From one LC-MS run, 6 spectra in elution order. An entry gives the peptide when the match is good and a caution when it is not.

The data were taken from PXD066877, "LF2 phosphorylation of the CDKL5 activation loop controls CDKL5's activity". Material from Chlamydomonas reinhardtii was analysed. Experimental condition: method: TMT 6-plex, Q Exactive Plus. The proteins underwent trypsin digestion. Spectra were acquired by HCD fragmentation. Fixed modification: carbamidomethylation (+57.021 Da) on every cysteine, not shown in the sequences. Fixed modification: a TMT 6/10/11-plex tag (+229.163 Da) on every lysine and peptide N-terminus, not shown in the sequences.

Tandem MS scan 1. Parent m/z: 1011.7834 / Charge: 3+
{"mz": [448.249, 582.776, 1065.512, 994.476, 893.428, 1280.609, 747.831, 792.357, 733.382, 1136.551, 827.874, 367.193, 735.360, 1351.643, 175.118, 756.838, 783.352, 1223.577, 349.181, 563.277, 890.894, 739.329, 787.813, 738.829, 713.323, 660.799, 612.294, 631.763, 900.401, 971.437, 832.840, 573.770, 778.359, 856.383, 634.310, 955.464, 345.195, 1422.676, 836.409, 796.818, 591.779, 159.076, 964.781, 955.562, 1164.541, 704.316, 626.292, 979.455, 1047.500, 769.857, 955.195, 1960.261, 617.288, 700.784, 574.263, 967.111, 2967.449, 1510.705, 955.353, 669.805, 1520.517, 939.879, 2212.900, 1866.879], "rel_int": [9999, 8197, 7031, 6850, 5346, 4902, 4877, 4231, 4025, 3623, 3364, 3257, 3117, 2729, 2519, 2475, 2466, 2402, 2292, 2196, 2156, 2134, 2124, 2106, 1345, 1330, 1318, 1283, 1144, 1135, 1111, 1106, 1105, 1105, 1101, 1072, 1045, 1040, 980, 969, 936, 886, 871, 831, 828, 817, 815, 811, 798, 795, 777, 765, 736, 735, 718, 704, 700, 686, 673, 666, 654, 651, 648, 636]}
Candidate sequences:
- DRYS[Phospho]GTGTDSSSSAAGSAATGTTADVSSR at M+1 | 90%
- DRYSGT[Phospho]GTDSSSSAAGSAATGTTADVSSR at M+1 | 5%
Same sequence; the site is what is uncertain.
Interpreted peaks under the best match:
* 159.08 = int. GT
* 175.12 = y1
* 345.20 = b1
* 349.18 = y3
* 367.19 = b4-H3PO4^2
* 448.25 = y4
* 563.28 = y5
* 582.78 = b9-H3PO4^2
* 612.29 = y13^2
* 617.29 = y6-NH3
* 626.29 = b10-H3PO4^2
* 631.76 = b9^2
* 634.31 = y6
* 669.81 = b11-H3PO4^2
* 713.32 = b12-H3PO4^2
* 733.38 = b4-H3PO4
* 735.36 = y7
* 756.84 = b13-H3PO4^2
* 792.36 = b14-H3PO4^2
* 796.82 = b13-H2O^2
* 827.87 = b15-H3PO4^2
* 832.84 = b14-NH3^2
* 836.41 = y8
* 856.38 = b16-H3PO4^2
* 893.43 = y9
* 939.88 = b17-H2O^2
* 994.48 = y10
* 1047.50 = y11-H2O
* 1065.51 = y11
* 1136.55 = y12
* 1164.54 = b9-H3PO4
* 1223.58 = y13
* 1280.61 = y14
* 1351.64 = y15
* 1422.68 = y16

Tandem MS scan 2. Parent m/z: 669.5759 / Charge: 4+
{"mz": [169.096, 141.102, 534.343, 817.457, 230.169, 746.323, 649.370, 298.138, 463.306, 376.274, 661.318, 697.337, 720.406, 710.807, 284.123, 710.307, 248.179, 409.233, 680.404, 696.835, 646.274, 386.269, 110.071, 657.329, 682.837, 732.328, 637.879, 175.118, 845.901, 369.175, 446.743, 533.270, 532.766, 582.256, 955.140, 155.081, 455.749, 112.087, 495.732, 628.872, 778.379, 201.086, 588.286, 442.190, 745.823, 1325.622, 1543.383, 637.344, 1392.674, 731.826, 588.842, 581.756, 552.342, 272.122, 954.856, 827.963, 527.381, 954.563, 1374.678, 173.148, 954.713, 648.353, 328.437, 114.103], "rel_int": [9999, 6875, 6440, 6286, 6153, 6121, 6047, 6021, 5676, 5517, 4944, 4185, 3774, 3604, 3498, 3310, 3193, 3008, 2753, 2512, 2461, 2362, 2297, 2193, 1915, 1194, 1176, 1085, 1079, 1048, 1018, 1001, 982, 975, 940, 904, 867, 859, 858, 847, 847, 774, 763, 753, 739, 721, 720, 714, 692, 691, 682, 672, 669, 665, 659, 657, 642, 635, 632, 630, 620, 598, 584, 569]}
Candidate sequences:
- RPS[Phospho]QPN[Deamidated]GDEAGAPAEAPADASK | 90%
Interpreted peaks:
* 112.09 = imm R-NH3
* 141.10 = int. AP-CO
* 169.10 = int. AP
* 201.09 = int. EA
* 230.17 = cleaved tag
* 272.12 = int. AEA
* 284.12 = int. PAD
* 298.14 = int. PAE
* 369.18 = int. APAE
* 376.27 = y1
* 386.27 = b1
* 409.23 = y6^2
* 442.19 = int. PADAS
* 446.74 = b6-H3PO4^2
* 463.31 = y2
* 495.73 = b6^2
* 532.77 = b8-H3PO4^2
* 533.27 = b8-H3PO4^2+i
* 534.34 = y3
* 552.34 = b3-H3PO4
* 581.76 = b8^2
* 646.27 = b9^2
* 649.37 = y4
* 661.32 = b11-H3PO4^2
* 680.40 = b4-H3PO4
* 696.84 = b12-H3PO4^2
* 697.34 = b12-H3PO4^2+i
* 710.31 = b11^2
* 710.81 = b11^2+i
* 720.41 = y5
* 745.82 = b12^2
* 778.38 = b4
* 817.46 = y6
* 1392.67 = b12-H3PO4

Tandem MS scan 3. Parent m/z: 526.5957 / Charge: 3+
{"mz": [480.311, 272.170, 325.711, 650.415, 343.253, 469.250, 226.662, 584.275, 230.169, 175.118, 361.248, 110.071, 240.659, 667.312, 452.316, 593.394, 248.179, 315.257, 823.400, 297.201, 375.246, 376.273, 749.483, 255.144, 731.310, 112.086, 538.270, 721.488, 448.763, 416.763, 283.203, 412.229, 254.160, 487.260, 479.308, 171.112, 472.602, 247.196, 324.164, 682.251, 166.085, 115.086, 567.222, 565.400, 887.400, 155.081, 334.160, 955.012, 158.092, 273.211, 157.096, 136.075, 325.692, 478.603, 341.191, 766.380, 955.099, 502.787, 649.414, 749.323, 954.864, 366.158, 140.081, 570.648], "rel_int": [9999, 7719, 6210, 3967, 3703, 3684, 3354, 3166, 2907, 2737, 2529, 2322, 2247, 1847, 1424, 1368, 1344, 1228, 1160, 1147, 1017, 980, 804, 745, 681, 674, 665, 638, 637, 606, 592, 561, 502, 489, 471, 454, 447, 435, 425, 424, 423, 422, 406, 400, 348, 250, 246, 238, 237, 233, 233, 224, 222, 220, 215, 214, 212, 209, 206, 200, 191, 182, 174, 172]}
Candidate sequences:
- LHLGVM[Oxidation]N[Deamidated]GAS[Phospho]PR | 90%
Interpreted peaks:
* 110.07 = imm H
* 112.09 = imm R-NH3
* 157.10 = int. GV
* 158.09 = y1-NH3
* 171.11 = int. LG
* 175.12 = y1
* 230.17 = cleaved tag
* 240.66 = b2^2
* 254.16 = y2-H2O
* 255.14 = y2-NH3
* 272.17 = y2
* 297.20 = b3^2
* 315.26 = a1
* 325.71 = b4^2
* 341.19 = y3-H3PO4
* 343.25 = b1
* 366.16 = y7-H3PO4^2
* 375.25 = b5^2
* 412.23 = y4-H3PO4
* 448.76 = b6^2
* 452.32 = a2
* 469.25 = y5-H3PO4
* 480.31 = b2
* 565.40 = a3
* 567.22 = y5
* 584.28 = y6-H3PO4
* 593.39 = b3
* 650.42 = b4
* 682.25 = y6
* 721.49 = a5
* 731.31 = y7-H3PO4
* 749.48 = b5
* 887.40 = y9-H3PO4

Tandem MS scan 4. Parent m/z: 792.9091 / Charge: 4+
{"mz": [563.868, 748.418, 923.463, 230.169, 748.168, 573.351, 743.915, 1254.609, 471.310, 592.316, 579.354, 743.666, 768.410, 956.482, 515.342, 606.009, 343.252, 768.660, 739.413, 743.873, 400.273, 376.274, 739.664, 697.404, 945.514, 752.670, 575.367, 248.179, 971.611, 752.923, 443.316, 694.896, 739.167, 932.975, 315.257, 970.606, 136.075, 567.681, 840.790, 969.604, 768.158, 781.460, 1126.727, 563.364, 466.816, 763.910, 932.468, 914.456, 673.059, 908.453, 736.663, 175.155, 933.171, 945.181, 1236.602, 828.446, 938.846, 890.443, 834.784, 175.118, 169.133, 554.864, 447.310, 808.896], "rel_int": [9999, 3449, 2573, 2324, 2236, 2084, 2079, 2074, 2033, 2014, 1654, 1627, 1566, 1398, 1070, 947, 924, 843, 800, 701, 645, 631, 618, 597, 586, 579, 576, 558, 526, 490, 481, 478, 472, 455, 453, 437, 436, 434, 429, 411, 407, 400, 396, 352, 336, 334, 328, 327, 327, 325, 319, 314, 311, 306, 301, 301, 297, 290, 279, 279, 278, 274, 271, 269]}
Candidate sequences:
- LGAPEGSDGSAT[Phospho]PPRAST[Phospho]PPKGAAK at M+1 | 55%
- LGAPEGSDGS[Phospho]ATPPRAST[Phospho]PPKGAAK at M+1 | 15%
- LGAPEGSDGSAT[Phospho]PPRAS[Phospho]TPPKGAAK at M+1 | 10%
- LGAPEGSDGSATPPRAS[Phospho]T[Phospho]PPKGAAK at M+1 | 5%
Same sequence; the site is what is uncertain.
Interpreted peaks under the best match:
* 230.17 = cleaved tag
* 315.26 = a1
* 343.25 = b1
* 376.27 = y1
* 400.27 = b2
* 443.32 = a3
* 447.31 = y2
* 466.82 = y5^2
* 471.31 = b3
* 515.34 = y6^2
* 563.87 = y7^2
* 575.37 = y4
* 606.01 = y13^3
* 697.40 = b5
* 768.16 = prec-H3PO4^4
* 768.41 = prec-H3PO4^4+i
* 768.66 = prec-H3PO4^4+2i
* 956.48 = b8
* 1126.73 = y7
* 1254.61 = b12-H3PO4

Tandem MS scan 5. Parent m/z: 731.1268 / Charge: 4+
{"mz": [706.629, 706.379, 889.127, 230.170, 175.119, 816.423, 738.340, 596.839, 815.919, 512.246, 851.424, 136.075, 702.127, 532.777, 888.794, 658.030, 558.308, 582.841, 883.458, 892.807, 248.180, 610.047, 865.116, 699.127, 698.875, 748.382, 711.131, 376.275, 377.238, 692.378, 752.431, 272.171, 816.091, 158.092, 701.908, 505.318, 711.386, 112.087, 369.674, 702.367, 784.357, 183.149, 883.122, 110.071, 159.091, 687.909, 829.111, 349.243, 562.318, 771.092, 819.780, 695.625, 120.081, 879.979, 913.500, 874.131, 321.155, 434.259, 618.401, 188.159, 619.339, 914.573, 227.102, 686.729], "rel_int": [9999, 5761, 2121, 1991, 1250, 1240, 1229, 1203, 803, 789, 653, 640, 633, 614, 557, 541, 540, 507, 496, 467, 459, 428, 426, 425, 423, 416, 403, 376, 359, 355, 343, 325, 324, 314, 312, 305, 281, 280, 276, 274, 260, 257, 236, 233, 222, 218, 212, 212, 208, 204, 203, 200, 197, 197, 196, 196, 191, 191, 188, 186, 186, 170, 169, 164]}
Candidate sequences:
- FGQGESKPITWS[Phospho]GRLPESSYR at M+1 | 90%
- FGQGESKPIT[Phospho]WSGRLPESSYR at M+1 | 10%
Same sequence; the site is what is uncertain.
Interpreted peaks under the best match:
* 112.09 = imm R-NH3
* 120.08 = imm F
* 136.08 = imm Y
* 158.09 = y1-NH3
* 159.09 = imm W
* 175.12 = y1
* 230.17 = cleaved tag
* 321.16 = y2-NH3
* 349.24 = a1
* 369.67 = y6^2
* 377.24 = b1
* 434.26 = b2
* 512.25 = y4
* 532.78 = y9^2
* 562.32 = b3
* 596.84 = b7^2
* 619.34 = b4
* 701.91 = b9^2
* 706.38 = prec-H3PO4^4
* 706.63 = prec-H3PO4^4+i
* 738.34 = y6
* 748.38 = b5
* 752.43 = b10^2
* 815.92 = y14-H3PO4^2
* 816.42 = y14-H3PO4^2+i
* 851.42 = y7
* 879.98 = b12-H3PO4^2

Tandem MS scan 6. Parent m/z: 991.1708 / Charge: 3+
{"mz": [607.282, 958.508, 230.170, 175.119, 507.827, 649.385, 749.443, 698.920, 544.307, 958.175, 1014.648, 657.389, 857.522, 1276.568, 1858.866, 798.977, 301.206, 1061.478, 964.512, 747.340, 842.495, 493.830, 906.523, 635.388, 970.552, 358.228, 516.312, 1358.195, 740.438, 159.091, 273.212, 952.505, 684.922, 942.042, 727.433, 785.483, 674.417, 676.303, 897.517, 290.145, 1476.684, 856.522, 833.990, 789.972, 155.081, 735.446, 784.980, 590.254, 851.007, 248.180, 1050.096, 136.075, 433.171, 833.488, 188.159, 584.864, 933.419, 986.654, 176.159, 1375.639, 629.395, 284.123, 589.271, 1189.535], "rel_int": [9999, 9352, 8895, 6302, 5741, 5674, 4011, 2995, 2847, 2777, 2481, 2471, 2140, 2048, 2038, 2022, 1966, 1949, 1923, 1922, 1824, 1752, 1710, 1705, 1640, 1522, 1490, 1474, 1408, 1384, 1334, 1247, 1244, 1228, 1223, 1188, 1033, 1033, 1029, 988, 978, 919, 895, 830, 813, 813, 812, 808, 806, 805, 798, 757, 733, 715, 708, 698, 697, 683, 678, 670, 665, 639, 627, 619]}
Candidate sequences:
- AGWLKPGEVTVSQAGWAS[Phospho]PGYDR at M+1 | 99%
Interpreted peaks:
* 136.08 = imm Y
* 155.08 = int. PG
* 159.09 = imm W
* 175.12 = y1
* 230.17 = cleaved tag
* 273.21 = a1
* 284.12 = int. PGE
* 290.15 = y2
* 301.21 = b1
* 358.23 = b2
* 433.17 = int. PGYD
* 507.83 = b5^2
* 516.31 = a3
* 544.31 = b3
* 584.86 = b7^2
* 589.27 = y5-H2O
* 590.25 = y5-NH3
* 607.28 = y5
* 629.40 = a4
* 649.39 = b8^2
* 657.39 = b4
* 676.30 = y6-H3PO4
* 698.92 = b9^2
* 740.44 = b10-H2O^2
* 747.34 = y7-H3PO4
* 749.44 = b10^2
* 789.97 = b11-H2O^2
* 798.98 = b11^2
* 833.49 = b12-H2O^2
* 833.99 = b12-H2O^2+i
* 842.50 = b12^2
* 897.52 = b13-H2O^2
* 906.52 = b13^2
* 933.42 = y8-H3PO4
* 942.04 = b14^2
* 958.18 = prec-H3PO4^3
* 958.51 = prec-H3PO4^3+i
* 970.55 = b15^2
* 986.65 = a5
* 1014.65 = b5
* 1061.48 = y10-H3PO4
* 1189.54 = y11-H3PO4
* 1276.57 = y12-H3PO4
* 1375.64 = y13-H3PO4
* 1476.68 = y14-H3PO4
* 1858.87 = y18-H3PO4